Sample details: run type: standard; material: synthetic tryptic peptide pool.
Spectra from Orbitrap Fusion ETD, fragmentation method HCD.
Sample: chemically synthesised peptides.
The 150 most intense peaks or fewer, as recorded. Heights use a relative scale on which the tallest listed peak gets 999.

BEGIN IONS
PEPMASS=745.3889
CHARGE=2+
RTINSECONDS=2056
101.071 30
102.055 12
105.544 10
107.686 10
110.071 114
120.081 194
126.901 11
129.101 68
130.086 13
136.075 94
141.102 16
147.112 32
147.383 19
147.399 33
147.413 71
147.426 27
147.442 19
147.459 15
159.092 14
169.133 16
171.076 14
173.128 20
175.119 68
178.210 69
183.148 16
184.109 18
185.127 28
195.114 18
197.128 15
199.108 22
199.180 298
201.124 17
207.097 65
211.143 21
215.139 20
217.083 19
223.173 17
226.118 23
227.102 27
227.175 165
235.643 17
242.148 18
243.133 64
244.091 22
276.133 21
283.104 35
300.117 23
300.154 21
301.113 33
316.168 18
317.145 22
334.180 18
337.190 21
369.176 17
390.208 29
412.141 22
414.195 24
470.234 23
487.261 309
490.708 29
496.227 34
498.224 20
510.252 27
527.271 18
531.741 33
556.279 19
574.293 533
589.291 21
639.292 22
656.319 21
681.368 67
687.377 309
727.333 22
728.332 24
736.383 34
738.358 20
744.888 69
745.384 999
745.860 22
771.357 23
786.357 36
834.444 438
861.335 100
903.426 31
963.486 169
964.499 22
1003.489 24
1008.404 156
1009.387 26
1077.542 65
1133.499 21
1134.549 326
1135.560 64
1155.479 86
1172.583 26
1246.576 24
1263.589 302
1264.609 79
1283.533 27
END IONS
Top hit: LLEGNEFISPQSR
ID confidence: 99%
Mods: none
Molecular formula: C65H104N18O22
Monoisotopic mass: 1488.7573 Da
Precursor error: +4.0 ppm
Intensity explained: 70%
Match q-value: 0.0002
Precursor neutral mass: 1488.763 Da
Termini: one end was not made by the enzyme
Peak identities: 175.119 y1+, 390.208 y3+, 487.261 y4+, 574.293 y5+, 687.377 y6+, 834.444 y7+, 963.486 y8+, 1134.549 y10+, 1263.589 y11+, 227.175 b2+, 656.319 b6+, 470.234 y4-NH3+, 556.279 y5-H2O+, 1246.576 y11-NH3+, 510.252 b5-NH3+, 639.292 b6-NH3+, 786.357 b7-NH3+, 199.180 a2+, 736.383 prec-H2O++, 745.384 prec++, 173.128 int IS-CO, 201.124 int IS, 215.139 int LE-CO, 226.118 int PQ, 243.133 int LE, 244.091 int NE, 283.104 int EGN-H2O, 300.154 int LEG, 301.113 int EGN, 414.195 int LEGN, 101.071 imm. Q, 102.055 imm. E, 120.081 imm. F, 964.499 y8+ 13C, 1135.560 y10+ 13C, 1264.609 y11+ 13C